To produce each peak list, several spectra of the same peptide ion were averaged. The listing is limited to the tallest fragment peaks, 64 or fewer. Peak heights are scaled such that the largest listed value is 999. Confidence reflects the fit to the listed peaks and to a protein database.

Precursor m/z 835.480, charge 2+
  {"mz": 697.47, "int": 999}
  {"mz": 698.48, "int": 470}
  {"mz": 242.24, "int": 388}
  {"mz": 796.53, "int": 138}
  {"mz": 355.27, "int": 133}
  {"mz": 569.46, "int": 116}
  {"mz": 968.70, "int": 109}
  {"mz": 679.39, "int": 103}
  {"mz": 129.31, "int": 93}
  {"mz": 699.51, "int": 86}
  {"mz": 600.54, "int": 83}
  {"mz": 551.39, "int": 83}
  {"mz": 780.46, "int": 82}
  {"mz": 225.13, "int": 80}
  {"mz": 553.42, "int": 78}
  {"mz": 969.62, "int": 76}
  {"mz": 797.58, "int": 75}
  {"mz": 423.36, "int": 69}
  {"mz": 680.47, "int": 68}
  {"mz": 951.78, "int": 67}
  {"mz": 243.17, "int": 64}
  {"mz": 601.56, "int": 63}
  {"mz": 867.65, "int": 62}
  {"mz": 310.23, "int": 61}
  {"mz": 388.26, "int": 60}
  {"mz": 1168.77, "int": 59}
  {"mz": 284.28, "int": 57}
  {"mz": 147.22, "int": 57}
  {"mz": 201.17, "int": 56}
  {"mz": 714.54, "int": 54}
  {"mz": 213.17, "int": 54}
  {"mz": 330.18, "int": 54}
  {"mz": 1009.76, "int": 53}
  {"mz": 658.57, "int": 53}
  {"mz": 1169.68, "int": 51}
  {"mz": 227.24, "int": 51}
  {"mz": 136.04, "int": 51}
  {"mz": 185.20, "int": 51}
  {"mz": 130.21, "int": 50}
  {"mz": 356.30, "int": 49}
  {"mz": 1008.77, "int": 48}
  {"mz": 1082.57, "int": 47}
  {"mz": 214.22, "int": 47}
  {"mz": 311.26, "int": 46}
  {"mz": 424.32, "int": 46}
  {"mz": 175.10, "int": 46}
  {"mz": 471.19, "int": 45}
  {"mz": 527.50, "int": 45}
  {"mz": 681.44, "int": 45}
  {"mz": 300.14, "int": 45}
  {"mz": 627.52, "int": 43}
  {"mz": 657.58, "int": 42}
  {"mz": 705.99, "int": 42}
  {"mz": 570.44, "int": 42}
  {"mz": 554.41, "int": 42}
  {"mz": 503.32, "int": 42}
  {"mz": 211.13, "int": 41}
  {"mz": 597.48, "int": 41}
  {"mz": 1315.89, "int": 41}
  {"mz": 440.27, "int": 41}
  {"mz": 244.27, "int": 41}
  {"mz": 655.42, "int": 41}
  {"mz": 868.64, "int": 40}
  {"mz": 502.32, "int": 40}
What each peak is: 147.22 -> y1, 388.26 -> y3, 503.32 -> y4, 600.54 -> y5, 697.47 -> y6, 796.53 -> y7, 867.65 -> y8, 968.70 -> y9, 1168.77 -> y11, 1315.89 -> y12, 658.57 -> y12++, 242.24 -> b2, 355.27 -> b3, 502.32 -> b4, 129.31 -> y1-H2O, 679.39 -> y6-H2O, 225.13 -> b2-NH3, 698.48 -> y6 isotope, 797.58 -> y7 isotope, 868.64 -> y8 isotope, 969.62 -> y9 isotope, 1169.68 -> y11 isotope
Call: LQIFSLTAVPPDLQK, secure
Modified residues: none | Explained intensity: 59% | Backbone bonds with an ion: 11 of 14 | Order not fixed by the main ion series: L1-Q2, S5-L6, L13-Q14

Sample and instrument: Taxon: Zea mays. Spectra were acquired by HCD fragmentation. The fragment scans are low resolution (about ±0.5 m/z).